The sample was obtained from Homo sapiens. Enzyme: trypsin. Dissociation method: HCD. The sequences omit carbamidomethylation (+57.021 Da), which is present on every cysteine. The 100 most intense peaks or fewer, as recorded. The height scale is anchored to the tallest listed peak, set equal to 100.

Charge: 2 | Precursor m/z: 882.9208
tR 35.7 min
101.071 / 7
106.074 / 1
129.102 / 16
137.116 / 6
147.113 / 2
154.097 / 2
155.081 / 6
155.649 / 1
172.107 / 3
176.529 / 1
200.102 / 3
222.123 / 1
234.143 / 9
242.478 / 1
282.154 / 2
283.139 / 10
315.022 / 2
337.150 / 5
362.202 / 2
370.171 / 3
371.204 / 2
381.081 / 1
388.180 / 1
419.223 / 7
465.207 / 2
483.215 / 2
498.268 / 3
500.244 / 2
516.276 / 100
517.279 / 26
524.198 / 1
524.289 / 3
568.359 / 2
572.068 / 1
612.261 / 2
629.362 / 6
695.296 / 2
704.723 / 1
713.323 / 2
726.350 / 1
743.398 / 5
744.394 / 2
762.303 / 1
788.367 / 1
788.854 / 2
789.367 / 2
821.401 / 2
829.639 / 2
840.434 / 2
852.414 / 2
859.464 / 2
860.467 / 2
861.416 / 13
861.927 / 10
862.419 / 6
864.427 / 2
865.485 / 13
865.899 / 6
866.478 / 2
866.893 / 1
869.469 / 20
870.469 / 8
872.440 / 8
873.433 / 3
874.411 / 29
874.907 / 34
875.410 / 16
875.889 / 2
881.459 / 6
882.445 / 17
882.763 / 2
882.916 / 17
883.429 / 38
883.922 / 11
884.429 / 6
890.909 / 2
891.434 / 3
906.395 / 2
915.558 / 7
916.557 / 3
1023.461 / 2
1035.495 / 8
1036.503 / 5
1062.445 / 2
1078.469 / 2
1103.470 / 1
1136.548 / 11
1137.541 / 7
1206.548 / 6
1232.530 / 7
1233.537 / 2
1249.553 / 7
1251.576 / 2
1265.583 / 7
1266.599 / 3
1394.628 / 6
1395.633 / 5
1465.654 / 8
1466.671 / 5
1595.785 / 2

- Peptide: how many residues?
  The peptide is 15 residues long.

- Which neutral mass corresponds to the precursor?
  Result 1763.827 Da; calc: (m/z − 1.00728) × 2.

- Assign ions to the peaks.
    101.07 immonium Q
  129.10 y1-H2O
  147.11 y1
  155.08 int PG
  172.11 b1
  200.10 int QA
  234.14 y2
  282.15 b2-H2O
  283.14 b2-NH3
  362.20 y3
  370.17 int PGQS
  371.20 b3
  419.22 y4
  483.22 b4-NH3
  498.27 y5-H2O
  500.24 b4
  516.28 y5
  517.28 y5 isotope
  612.26 b5-NH3
  629.36 y6
  713.32 b6-NH3
  743.40 y7
  788.37 y14-H2O++
  788.85 y14-NH3++
  872.44 y8
  874.41 parent-NH3++
  874.91 parent-NH3++ isotope
  875.41 parent-NH3++ 2nd isotope
  882.92 parent++
  1035.50 y9
  1036.50 y9 isotope
  1136.55 y10
  1137.54 y10 isotope
  1232.53 b10-NH3
  1233.54 b10-NH3 isotope
  1249.55 b10
  1265.58 y11
  1394.63 y12
  1395.63 y12 isotope
  1465.65 y13

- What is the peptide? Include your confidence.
  (+43.01)-KQAEETYENIPGQSK [99%]

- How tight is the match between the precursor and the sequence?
  Error in ppm: -3.1 (calculated m/z 882.9236).

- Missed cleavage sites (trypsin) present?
  1 skipped, after K1.